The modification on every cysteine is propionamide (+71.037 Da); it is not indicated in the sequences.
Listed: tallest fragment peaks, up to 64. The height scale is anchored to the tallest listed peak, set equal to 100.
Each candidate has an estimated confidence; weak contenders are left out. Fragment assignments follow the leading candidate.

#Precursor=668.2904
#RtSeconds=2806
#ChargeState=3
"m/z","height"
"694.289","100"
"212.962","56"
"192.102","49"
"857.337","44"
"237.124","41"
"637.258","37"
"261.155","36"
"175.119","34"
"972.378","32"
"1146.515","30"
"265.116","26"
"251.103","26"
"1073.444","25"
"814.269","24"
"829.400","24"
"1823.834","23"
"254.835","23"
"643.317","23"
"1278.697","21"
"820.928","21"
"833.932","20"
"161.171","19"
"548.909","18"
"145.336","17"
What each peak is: y(2) = 261.16, y(5) = 637.26, y(6) = 694.29, y(7) = 857.34, y(8) = 972.38, b(2) = 265.12, b(6) = 643.32, b(7) = 829.40, b(10) = 1146.52, a(2) = 237.12
Best candidate: YTIGHAWTTDYGCSDNK
Chance of being right: 99%
Mods: only the fixed ones
Molecular formula: C87H123N23O30S
Theoretical neutral mass: 2001.8527 Da
Error: -1.7 ppm
Intensity explained: 51%
Bonds covered: 8 of 16
Observed mass: 2001.849 Da
Residues whose order the peaks leave open: Y1-T2, I3-A6, C13-D15, N16-K17

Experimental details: Source organism: Bos taurus. Sample conditions: strain: German Holstein; material: kidney cortex and medulla; medium: total mixed ration, 15% crude protein. For digestion, trypsin was used. Instrument for these spectra: Q Exactive HF.